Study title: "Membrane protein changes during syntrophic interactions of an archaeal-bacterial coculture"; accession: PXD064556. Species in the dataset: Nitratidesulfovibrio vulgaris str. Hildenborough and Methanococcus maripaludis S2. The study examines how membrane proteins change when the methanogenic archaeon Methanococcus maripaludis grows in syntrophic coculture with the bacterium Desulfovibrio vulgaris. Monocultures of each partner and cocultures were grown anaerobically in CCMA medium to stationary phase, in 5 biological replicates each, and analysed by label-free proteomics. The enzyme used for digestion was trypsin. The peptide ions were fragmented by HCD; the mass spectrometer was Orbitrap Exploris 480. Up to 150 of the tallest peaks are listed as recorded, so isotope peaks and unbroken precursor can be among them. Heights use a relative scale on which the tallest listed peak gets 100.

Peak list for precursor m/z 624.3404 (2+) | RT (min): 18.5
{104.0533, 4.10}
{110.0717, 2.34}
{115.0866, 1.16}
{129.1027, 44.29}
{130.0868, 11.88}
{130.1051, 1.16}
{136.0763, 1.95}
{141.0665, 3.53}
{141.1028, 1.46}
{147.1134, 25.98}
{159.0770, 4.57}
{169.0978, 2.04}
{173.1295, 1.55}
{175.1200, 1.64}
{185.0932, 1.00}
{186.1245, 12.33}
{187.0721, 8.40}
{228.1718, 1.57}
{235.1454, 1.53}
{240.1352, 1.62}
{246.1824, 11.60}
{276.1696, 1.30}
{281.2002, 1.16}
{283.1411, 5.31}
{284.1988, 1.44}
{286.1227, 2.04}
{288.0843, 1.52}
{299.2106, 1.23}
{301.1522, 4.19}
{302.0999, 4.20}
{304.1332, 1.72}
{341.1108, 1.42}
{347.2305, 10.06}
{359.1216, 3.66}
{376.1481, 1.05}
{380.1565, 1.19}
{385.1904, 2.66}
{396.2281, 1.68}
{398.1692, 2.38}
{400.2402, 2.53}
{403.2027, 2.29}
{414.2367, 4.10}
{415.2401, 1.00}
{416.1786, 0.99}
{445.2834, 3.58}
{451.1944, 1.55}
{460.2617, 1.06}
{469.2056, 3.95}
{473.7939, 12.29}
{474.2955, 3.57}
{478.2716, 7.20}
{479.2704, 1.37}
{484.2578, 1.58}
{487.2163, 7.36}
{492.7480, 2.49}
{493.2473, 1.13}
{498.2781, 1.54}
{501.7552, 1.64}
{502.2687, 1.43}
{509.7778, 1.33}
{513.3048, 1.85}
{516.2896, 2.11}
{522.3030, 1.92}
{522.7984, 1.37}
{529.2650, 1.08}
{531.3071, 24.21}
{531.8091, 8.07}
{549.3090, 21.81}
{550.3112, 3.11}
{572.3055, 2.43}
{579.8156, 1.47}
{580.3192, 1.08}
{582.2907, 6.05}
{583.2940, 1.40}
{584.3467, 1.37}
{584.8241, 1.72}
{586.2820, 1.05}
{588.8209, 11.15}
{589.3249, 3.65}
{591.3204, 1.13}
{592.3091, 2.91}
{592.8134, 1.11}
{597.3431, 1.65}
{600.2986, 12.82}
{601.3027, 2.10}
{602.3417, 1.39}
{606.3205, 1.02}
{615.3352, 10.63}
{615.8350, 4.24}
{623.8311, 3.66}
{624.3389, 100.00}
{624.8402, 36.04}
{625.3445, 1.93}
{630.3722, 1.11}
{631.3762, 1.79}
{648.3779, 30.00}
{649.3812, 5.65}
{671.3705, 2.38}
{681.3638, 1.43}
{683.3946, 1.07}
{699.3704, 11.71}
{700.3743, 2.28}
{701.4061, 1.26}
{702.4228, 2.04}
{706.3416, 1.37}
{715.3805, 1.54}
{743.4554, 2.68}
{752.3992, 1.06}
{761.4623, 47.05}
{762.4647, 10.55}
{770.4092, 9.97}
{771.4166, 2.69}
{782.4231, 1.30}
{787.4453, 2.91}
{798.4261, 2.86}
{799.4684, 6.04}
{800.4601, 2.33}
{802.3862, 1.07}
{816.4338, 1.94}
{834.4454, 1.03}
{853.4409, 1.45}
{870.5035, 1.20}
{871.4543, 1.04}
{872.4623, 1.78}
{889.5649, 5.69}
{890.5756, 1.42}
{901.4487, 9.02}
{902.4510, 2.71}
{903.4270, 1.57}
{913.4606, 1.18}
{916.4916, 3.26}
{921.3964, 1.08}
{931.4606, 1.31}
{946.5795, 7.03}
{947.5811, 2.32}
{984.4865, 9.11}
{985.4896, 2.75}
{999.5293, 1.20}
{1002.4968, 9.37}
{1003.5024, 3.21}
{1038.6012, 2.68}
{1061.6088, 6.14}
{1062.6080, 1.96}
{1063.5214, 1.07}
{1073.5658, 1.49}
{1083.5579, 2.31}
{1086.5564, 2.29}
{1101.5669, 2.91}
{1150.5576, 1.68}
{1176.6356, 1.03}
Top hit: ADDGKLVAMTVK [near certain, 99%]
Modifications: none; Chemical formula: C53H94N14O18S; Calculated monoisotopic mass: 1246.6591 Da; Matched intensity: 85%; Cleavages seen: 11 of 11; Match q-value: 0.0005; From protein: Co-chaperonin GroES (groES, Q72AL5); Position in protein: 49-60; Specificity: one end was not made by the enzyme; Order not shown by the fragments: none
Peak assignments:
mz,ion
104.05,imm(M)
129.10,y1-H2O
130.09,y1-NH3
130.11,y1-H2O M+1
147.11,y1
159.08,a2
186.12,internal-GK
187.07,b2
228.17,y2-H2O
246.18,y2
284.20,internal-LVA
286.12,internal-AMT-H2O
288.08,internal-DDG
299.21,internal-GKL
301.15,internal-DGK
302.10,b3
304.13,internal-AMT
341.11,b4-H2O
347.23,y3
359.12,b4
403.20,internal-VAMT
414.24,internal-DGKL
415.24,internal-LVAM
416.18,internal-DDGK
445.28,y8^2
460.26,y4-H2O
469.21,b5-H2O
473.79,y9^2
474.30,y9^2 M+1
478.27,y4
479.27,y4 M+1
487.22,b5
492.75,b10-H2O^2
493.25,b10-H2O^2 M+1
501.76,b10^2
522.30,y10-H2O^2
531.31,y10^2
531.81,y10^2 M+1
549.31,y5
550.31,y5 M+1
572.31,a6
579.82,y11-H2O^2
580.32,y11-H2O^2 M+1
582.29,b6-H2O
583.29,b6-H2O M+1
588.82,y11^2
589.32,y11^2 M+1
600.30,b6
601.30,b6 M+1
615.34,prec-H2O^2
615.84,prec-H2O^2 M+1
624.34,prec^2
624.84,prec^2 M+1
625.34,prec^2 M+2
630.37,y6-H2O
648.38,y6
649.38,y6 M+1
671.37,a7
681.36,b7-H2O
699.37,b7
700.37,b7 M+1
743.46,y7-H2O
752.40,b8-H2O
761.46,y7
762.46,y7 M+1
770.41,b8
771.42,b8 M+1
889.56,y8
890.58,y8 M+1
901.45,b9
902.45,b9 M+1
946.58,y9
947.58,y9 M+1
984.49,b10-H2O
985.49,b10-H2O M+1
1002.50,b10
1003.50,b10 M+1
1061.61,y10
1062.61,y10 M+1
1073.57,a11
1083.56,b11-H2O
1101.57,b11
1176.64,y11